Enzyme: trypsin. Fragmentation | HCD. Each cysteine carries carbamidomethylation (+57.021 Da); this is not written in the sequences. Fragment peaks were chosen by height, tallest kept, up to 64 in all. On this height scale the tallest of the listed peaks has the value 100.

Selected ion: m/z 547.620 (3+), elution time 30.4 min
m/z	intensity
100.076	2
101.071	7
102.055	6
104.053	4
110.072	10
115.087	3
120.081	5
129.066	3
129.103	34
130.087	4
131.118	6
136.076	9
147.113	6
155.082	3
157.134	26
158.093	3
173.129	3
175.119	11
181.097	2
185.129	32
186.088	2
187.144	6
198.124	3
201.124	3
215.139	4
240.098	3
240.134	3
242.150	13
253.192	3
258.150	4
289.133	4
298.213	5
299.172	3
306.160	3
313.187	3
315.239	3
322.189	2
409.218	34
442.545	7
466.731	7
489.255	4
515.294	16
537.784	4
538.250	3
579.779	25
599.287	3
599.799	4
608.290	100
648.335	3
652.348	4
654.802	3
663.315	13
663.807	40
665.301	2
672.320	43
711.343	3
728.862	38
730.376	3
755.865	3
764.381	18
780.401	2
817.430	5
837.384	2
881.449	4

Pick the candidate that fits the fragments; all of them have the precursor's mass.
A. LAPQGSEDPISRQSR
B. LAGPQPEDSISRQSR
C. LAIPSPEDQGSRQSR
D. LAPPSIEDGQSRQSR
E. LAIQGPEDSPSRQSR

Which one? E, LAIQGPEDSPSRQSR.

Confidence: very likely, 90%
Fragment assignments:
ion	m/z
imm Q	101.071
imm E	102.055
GP internal	155.082
a2	157.134
y1-NH3	158.093
y1	175.119
b2	185.129
QG internal	186.088
IQ internal	242.150
b3	298.213
IQG internal	299.172
AIQ internal	313.187
y7^2	409.218
y8^2	466.731
y10^2	579.779
y11-H2O^2	599.287
y11^2	608.290
y12-H2O^2	663.315
y12-NH3^2	663.807
y12^2	672.320
y13^2	728.862
y14-NH3^2	755.865
y14^2	764.381
y7	817.430